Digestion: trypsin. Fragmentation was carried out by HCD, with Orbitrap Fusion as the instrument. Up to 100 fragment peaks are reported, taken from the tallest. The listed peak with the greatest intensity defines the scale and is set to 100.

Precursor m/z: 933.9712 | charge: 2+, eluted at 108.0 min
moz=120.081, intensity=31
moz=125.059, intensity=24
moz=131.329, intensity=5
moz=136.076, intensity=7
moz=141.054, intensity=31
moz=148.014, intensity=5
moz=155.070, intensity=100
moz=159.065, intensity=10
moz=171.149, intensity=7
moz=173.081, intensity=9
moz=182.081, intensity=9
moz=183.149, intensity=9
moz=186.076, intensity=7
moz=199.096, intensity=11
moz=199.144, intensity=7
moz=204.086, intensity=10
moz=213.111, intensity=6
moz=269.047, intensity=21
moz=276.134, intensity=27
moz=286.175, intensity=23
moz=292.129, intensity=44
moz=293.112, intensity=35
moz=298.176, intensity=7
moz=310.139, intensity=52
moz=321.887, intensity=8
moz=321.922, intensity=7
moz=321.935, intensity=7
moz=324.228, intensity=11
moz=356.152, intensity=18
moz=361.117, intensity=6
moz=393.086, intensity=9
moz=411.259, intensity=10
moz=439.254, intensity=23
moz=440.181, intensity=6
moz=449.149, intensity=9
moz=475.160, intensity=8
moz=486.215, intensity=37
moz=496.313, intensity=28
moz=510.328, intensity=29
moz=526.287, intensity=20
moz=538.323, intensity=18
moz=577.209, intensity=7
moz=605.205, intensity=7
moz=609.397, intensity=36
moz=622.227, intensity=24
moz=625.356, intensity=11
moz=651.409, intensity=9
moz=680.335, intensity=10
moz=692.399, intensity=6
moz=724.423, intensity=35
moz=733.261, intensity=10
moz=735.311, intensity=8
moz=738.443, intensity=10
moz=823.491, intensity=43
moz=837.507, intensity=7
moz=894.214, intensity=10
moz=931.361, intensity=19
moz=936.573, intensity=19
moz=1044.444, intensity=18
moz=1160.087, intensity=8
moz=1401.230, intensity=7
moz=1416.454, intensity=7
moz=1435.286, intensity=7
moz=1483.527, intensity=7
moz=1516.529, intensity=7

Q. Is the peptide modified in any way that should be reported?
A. No, none.

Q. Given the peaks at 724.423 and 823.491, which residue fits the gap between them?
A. A gap of 99.068 fits valine (V), residue mass 99.068.

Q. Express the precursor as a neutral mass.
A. (m/z − 1.00728) × 2 = 1865.928 Da.

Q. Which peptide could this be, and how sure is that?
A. VVSPIIDVINMDNFQY - secure

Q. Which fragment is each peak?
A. 182.081 y1+; 310.139 y2+; 931.361 y7+; 1044.444 y8+; 199.144 b2+; 286.175 b3+; 496.313 b5+; 609.397 b6+; 724.423 b7+; 823.491 b8+; 936.573 b9+; 292.129 y2-H2O+; 293.112 y2-NH3+; 440.181 y3-NH3+; 171.149 a2+; 298.176 internal SPI; 324.228 internal PII; 361.117 internal NMD; 411.259 internal SPII; 439.254 internal PIID; 475.160 internal NMDN; 538.323 internal PIIDV; 651.409 internal PIIDVI; 120.081 imm. F; 136.076 imm. Y

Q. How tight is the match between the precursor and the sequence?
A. The error is +2.4 ppm, given a calculated m/z of 933.9689.

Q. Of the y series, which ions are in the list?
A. y1, y2, y7 and y8.